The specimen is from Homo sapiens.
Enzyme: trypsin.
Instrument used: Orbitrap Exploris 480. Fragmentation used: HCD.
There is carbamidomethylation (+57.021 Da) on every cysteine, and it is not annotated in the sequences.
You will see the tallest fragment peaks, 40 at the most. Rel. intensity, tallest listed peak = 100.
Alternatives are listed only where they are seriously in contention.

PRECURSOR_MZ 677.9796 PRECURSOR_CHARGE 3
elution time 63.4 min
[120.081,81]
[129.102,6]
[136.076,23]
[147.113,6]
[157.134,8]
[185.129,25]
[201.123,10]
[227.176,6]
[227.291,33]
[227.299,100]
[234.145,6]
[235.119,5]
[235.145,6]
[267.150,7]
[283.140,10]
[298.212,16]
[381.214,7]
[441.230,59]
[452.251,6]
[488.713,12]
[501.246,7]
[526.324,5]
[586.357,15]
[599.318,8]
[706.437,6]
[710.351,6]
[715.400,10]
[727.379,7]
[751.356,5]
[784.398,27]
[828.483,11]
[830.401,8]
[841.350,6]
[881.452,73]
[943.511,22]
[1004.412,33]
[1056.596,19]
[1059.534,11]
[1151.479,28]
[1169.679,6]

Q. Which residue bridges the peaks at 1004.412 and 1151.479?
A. The gap amounts to 147.067; the matching residue is phenylalanine (F) at residue mass 147.068.

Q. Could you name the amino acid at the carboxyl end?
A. Lysine, i.e. K.

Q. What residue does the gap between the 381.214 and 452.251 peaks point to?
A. Peak-to-peak difference 71.037; matches alanine (A), residue mass 71.037.

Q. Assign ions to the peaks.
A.
147.113 → y1+ +K
234.145 → y2+ +S
381.214 → y3+ +F
452.251 → y4+ +A
599.318 → y5+ +F
727.379 → y6+ +Q
784.398 → y7+ +G
881.452 → y8+ +P
441.230 → y8++
830.401 → y14++
841.350 → b8+
1004.412 → b9+ +Y
1151.479 → b10+ +F
129.102 → y1-H2O+
710.351 → y6-NH3+
235.119 → int. PH
283.140 → int. PGQ
501.246 → int. PGQFA
120.081 → immonium F
136.076 → immonium Y

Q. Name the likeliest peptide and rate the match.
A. AGEDPHSFYFPGQFAFSK
Probability correct: 99%
Next best: -

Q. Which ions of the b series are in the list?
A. b8, b9 and b10.

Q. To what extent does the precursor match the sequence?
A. The calculated m/z is 677.9794, so the error is +0.3 ppm.

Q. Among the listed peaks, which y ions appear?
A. y1, y2, y3, y4, y5, y6, y7, y8 and y14.